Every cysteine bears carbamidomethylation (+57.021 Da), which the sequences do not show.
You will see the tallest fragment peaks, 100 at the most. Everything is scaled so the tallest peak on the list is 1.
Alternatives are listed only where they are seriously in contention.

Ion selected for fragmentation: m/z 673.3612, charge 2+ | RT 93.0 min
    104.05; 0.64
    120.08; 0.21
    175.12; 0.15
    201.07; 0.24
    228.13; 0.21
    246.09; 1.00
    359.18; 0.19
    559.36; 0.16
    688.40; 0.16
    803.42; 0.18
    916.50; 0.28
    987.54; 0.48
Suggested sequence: MNLALDEVLTAR (confidence 0.99)
Chemical formula: C57H100N16O19S
Theoretical neutral mass: 1344.7071 Da
Precursor error: +0.5 ppm
Share of listed intensity explained: 88%
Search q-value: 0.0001
Protein: Lipoate--protein ligase (NS220_10610, A0A147EWB4)
Observed mass: 1344.708 Da
Assignments: imm M = 104.05; y1 = 175.12; internal-NL = 228.13; b2 = 246.09; b3 = 359.18; y5 = 559.36; y6 = 688.40; y7 = 803.42; y8 = 916.50; y9 = 987.54

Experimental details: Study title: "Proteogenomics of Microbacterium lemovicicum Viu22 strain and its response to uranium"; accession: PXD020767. Species of origin: Microbacterium sp. LEw-1055. Sample conditions: strain: Viu22. Enzyme used for proteolysis: trypsin. Analysis was carried out on Q Exactive HF.